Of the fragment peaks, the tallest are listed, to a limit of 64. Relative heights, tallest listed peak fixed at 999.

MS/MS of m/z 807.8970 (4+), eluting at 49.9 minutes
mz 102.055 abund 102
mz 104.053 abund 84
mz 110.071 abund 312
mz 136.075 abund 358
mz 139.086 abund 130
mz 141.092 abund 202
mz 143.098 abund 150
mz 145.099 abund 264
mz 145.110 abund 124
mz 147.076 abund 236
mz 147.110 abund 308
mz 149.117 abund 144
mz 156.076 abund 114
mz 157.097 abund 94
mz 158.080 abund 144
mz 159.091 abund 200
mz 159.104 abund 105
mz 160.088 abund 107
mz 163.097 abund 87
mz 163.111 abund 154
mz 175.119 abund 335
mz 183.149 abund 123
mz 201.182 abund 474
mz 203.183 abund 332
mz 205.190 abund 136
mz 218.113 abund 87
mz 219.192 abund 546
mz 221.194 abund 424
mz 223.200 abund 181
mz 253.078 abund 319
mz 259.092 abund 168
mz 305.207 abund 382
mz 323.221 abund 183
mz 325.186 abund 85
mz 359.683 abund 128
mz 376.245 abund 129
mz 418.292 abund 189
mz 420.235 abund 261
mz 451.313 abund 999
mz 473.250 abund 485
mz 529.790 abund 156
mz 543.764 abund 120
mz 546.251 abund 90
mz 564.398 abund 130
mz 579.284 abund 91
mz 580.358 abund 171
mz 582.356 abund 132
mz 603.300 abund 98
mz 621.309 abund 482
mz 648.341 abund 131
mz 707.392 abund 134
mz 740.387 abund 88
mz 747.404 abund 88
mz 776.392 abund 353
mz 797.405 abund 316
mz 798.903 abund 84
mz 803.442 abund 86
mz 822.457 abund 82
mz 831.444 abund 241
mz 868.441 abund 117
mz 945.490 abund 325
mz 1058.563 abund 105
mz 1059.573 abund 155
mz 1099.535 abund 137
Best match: [iTRAQ8plex]-DSGGPLNLNGMTYGITSFGSSAGC[Carbamidomethyl]EK[iTRAQ8plex]
P(correct): 0.90
Competing matches: none in contention
Backbone bonds with an ion: 11 of 25 | Measured neutral mass: 3227.559 Da | Specificity: one end was not made by the enzyme | Residues the ladder does not order: S2-G4, P5-L6, N9-F18, G19-S21
Peak annotations: {"451.313": "y1", "580.358": "y2", "740.387": "y3", "797.405": "y4", "868.441": "y5", "1099.535": "y8", "420.235": "b1", "621.309": "b4", "831.444": "b6", "945.490": "b7", "1058.563": "b8", "603.300": "b4-H2O", "325.186": "internal PLN", "102.055": "imm(E)", "104.053": "imm(M)", "136.075": "imm(Y)"}

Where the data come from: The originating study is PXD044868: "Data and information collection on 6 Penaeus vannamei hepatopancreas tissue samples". Sample organism: Penaeus vannamei. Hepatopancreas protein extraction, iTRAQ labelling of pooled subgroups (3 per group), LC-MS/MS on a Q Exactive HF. Sample conditions: material: hepatopancreas; treatment: white spot syndrome virus infection; time: 12 h post infection. enzyme=trypsin. The data come from Q Exactive HF.